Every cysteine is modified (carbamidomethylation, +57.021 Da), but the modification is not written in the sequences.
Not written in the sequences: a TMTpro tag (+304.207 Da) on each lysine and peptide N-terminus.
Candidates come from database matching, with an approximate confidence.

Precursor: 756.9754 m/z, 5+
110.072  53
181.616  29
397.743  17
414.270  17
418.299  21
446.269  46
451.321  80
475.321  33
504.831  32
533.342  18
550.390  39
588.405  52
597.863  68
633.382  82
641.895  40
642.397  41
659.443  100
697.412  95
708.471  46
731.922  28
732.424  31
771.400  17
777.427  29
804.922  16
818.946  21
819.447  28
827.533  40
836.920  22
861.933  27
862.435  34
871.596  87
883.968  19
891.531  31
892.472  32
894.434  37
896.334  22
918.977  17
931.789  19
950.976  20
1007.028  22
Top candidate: LGLAVIHGEAQCTELDMDDGRHS[Phospho]PPM[Oxidation]VK - 85% or LGLAVIHGEAQCT[Phospho]ELDMDDGRHSPPM[Oxidation]VK - 10%
The doubt is over which residue is modified.
PTMs: phosphorylation on S23 and oxidation on M26
Elemental formula: C145[13C]14H261N40[15N]4O53PS3
Precursor error: +2.0 ppm
Cleavages seen: 15 of 27
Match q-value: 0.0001
Protein match: Phosphoribosyl pyrophosphate synthase-associated protein 1 (Prpsap1, Q9D0M1)
Species: Mus musculus
Measured neutral mass: 3779.841 Da
Peak identities, assuming the first: 110.072 (imm H), 397.743 (y4++), 414.270 (y5-CH4SO++), 418.299 (b1), 446.269 (y5++), 451.321 (y1), 475.321 (b2), 504.831 (b7++), 533.342 (b8++), 550.390 (y2), 588.405 (b3), 597.863 (b9++), 633.382 (b10++), 659.443 (b4), 777.427 (b12++), 818.946 (b13-H2O++), 819.447 (b13-H2O++ isotope), 827.533 (y5-CH4SO), 871.596 (b6), 891.531 (y5), 892.472 (b14++)

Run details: Sample origin: Mus musculus. Sample details: strain: C57BL/6J; material: substantia nigra; extract: phosphopeptide enrichment (Fe-NTA); method: TMTpro multiplex, Orbitrap LC-MS/MS; mixed conditions: alpha-synuclein monomer or preformed fibril injection, normoxia (21% oxygen) or hypoxia (11% oxygen). Digestion protease: trypsin. The fragments were produced by HCD.